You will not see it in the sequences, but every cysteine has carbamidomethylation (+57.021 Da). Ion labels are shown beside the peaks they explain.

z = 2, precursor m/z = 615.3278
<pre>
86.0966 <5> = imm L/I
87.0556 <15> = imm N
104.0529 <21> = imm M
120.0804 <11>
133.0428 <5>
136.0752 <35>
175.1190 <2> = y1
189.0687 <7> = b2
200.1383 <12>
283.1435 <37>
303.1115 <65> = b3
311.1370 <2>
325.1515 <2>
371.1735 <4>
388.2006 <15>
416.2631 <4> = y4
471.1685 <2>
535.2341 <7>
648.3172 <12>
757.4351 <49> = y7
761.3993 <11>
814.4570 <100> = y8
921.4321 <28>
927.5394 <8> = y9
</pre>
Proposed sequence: MGNIGPMLAVAR
Probability correct: 99%
PTMs: none
Formula: C52H92N16O14S2
Monoisotopic mass: 1228.6420 Da
Precursor mass error: -0.8 ppm
Cleavages seen: 6 of 11
Source protein: Probable malate:quinone oxidoreductase 1 (mqo1, Q88PU7)
Protein positions: 340-351
Measured neutral mass: 1228.641 Da
Order not fixed by the main ion series: M1-G2, P6-L8, A9-A11
Likely co-fragmented peptide: YFCLLDSEGK (2+, m/z 616.29): b2 311.1370, b3 471.1685, y5 535.2341, y6 648.3172, y7 761.3993, y8 921.4321

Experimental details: Sample: Pseudomonas putida KT2440. Recorded for this sample: strain: PaW85 (KT2440 isogenic); material: whole cells; genotype: wild type; medium: M9 glucose + casamino acids; time: mid-log phase. Enzyme: trypsin. Instrument used: LTQ Orbitrap XL.